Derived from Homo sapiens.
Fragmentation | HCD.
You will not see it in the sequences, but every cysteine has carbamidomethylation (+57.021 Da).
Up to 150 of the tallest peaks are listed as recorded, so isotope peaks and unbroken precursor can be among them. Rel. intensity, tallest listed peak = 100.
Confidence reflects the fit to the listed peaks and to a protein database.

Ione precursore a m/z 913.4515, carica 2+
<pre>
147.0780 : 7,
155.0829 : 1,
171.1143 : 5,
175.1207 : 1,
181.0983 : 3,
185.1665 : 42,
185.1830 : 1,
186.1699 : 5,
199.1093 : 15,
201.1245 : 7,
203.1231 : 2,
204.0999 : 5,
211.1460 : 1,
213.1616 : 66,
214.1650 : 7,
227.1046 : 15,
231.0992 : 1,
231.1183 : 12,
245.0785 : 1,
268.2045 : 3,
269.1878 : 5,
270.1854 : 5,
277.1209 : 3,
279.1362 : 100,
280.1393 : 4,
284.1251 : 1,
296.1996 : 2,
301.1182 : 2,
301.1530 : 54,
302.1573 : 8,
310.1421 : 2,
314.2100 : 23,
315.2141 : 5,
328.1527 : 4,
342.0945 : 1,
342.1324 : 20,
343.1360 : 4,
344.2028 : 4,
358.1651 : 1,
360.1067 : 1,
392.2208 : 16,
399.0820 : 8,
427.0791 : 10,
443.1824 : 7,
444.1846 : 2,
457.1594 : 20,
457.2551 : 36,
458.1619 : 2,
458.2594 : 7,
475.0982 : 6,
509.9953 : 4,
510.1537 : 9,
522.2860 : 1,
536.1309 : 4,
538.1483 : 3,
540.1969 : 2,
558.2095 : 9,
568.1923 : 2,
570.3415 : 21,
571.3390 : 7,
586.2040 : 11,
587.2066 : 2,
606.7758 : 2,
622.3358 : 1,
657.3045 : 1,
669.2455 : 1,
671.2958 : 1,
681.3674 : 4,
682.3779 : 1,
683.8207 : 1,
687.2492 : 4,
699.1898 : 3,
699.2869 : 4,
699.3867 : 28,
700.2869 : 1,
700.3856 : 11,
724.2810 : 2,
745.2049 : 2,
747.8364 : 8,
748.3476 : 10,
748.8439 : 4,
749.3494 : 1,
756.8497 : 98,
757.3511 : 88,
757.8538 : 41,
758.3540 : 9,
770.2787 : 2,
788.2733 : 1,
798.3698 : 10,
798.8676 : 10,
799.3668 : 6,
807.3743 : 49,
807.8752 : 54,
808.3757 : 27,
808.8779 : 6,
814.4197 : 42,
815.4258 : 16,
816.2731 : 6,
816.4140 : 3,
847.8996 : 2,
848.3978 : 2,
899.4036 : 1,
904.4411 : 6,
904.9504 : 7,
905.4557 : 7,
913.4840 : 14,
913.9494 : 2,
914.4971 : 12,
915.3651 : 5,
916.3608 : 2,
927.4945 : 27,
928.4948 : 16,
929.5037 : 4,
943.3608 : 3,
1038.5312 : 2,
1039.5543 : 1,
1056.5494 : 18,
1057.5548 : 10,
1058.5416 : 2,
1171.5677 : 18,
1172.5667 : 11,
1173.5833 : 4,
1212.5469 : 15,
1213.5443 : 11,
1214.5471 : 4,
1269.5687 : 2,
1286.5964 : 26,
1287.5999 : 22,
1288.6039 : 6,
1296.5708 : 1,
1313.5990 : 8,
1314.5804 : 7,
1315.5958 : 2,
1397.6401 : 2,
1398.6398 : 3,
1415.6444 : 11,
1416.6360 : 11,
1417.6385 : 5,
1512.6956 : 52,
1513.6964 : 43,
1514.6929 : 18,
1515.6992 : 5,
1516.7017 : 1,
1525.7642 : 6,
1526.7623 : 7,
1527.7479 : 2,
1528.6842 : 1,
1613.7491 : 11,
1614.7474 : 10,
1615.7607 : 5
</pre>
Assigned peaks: 147.0780 = y1 +Q, 204.0999 = y2 +G, 301.1530 = y3 +P, 457.2551 = y4 +R, 570.3415 = y5 +L, 699.3867 = y6 +E, 814.4197 = y7 +D, 927.4945 = y8 +L, 1056.5494 = y9 +E, 1171.5677 = y10 +D, 1286.5964 = y11 +D, 1415.6444 = y12 +E, 1512.6956 = y13 +P, 756.8497 = y13++, 1613.7491 = y14 +T, 807.3743 = y14++, 213.1616 = b2 +LV, 314.2100 = b3 +T, 899.4036 = b8, 1525.7642 = b13, 284.1251 = y3-NH3, 681.3674 = y6-H2O, 1038.5312 = y9-H2O, 1269.5687 = y11-NH3, 1397.6401 = y12-H2O, 798.3698 = y14-H2O++, 847.8996 = y15-H2O++, 296.1996 = b3-H2O, 185.1665 = a2, 904.4411 = prec-H2O++, 155.0829 = PG internal, 171.1143 = TP-CO internal, 181.0983 = TP-H2O internal, 199.1093 = TP internal, 201.1245 = VT internal, 227.1046 = PE internal, 245.0785 = ED internal, 310.1421 = TPE-H2O internal, 328.1527 = TPE internal, 342.0945 = EDD-H2O internal, 342.1324 = PED internal, 358.1651 = DEL internal, 360.1067 = EDD internal, 443.1824 = TPED internal, 457.1594 = PEDD internal, 586.2040 = PEDDE internal, 699.2869 = PEDDEL internal, 186.1699 = a2 isotope, 214.1650 = b2 isotope, 302.1573 = y3 isotope, 315.2141 = b3 isotope, 343.1360 = PED internal isotope, 444.1846 = TPED internal isotope, 458.1619 = PEDD internal isotope, 458.2594 = y4 isotope, 587.2066 = PEDDE internal isotope, 700.2869 = PEDDEL internal isotope, 700.3856 = y6 isotope, 757.3511 = y13++ isotope, 757.8538 = y13++ 2nd isotope, 758.3540 = y13++ 3rd isotope, 798.8676 = y14-H2O++ isotope, 799.3668 = y14-H2O++ 2nd isotope, 807.8752 = y14++ isotope, 808.3757 = y14++ 2nd isotope, 808.8779 = y14++ 3rd isotope, 815.4258 = y7 isotope, 848.3978 = y15-H2O++ isotope, 904.9504 = prec-H2O++ isotope, 905.4557 = prec-H2O++ 2nd isotope, 928.4948 = y8 isotope, 929.5037 = y8 2nd isotope, 1057.5548 = y9 isotope, 1172.5667 = y10 isotope, 1287.5999 = y11 isotope, 1288.6039 = y11 2nd isotope, 1398.6398 = y12-H2O isotope, 1416.6360 = y12 isotope, 1417.6385 = y12 2nd isotope, 1513.6964 = y13 isotope, 1514.6929 = y13 2nd isotope, 1515.6992 = y13 3rd isotope, 1526.7623 = b13 isotope, 1614.7474 = y14 isotope, 1615.7607 = y14 2nd isotope
Sequences that fit:
* LVTPEDDELDELRPGQ 0.99
Calculated monoisotopic mass: 1824.8741 Da; Explained intensity: 77%; Bonds covered: 14 of 15; Measured neutral mass: 1824.888 Da; Order taken from the database: L1-V2